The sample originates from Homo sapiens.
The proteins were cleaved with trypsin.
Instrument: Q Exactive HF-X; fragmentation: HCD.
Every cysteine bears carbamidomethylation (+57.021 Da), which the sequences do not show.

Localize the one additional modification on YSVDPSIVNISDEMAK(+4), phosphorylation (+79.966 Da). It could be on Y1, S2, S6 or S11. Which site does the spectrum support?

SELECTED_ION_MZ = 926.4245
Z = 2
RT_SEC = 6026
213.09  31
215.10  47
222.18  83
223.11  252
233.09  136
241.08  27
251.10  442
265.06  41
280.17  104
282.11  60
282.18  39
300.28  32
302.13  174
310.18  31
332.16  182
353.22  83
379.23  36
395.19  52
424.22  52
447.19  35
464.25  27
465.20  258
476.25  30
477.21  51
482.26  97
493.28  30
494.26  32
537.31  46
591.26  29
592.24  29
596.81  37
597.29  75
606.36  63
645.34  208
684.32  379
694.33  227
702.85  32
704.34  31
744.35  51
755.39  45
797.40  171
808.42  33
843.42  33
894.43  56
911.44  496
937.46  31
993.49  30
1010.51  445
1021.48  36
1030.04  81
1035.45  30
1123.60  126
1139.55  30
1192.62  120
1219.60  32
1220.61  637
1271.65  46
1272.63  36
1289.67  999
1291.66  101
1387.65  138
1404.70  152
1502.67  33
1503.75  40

Take b2 at 251.10, b4 at 465.20 and y12 2+ at 694.33: this evidence fits S6 and not S2. The signal assigned to b2 at 251.10, b4 at 465.20 and y12 2+ at 694.33 is compatible with S6 and not with Y1. On the basis of y6 at 684.32, y8 at 911.44 and y9 at 1010.51, the site that fits is S6, not S11. Answer: S6 (YSVDPS(ph)IVNISDEMAK(+4)).

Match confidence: almost certain, 99%
Peak labels:
213.09 int. DP
215.10 int. VD
222.18 y2
223.11 a2
233.09 b2-H2O
251.10 b2
265.06 int. PS(ph)
302.13 int. SVD
332.16 b3-H2O
353.22 y3
447.19 b4-H2O
464.25 y4-H2O
465.20 b4
477.21 int. PS(ph)IV
482.26 y4
596.81 y11-H3PO4 2+
597.29 y5
645.34 y12-H3PO4 2+
684.32 y6
694.33 y12 2+
702.85 y13-H3PO4 2+
704.34 int. PS(ph)IVNI
744.35 b7-H3PO4
797.40 y7
843.42 b8-H3PO4
894.43 y8-NH3
911.44 y8
993.49 y9-NH3
1010.51 y9
1123.60 y10
1192.62 y11-H3PO4
1289.67 y12-H3PO4
1387.65 y12
1404.70 y13-H3PO4
1502.67 y13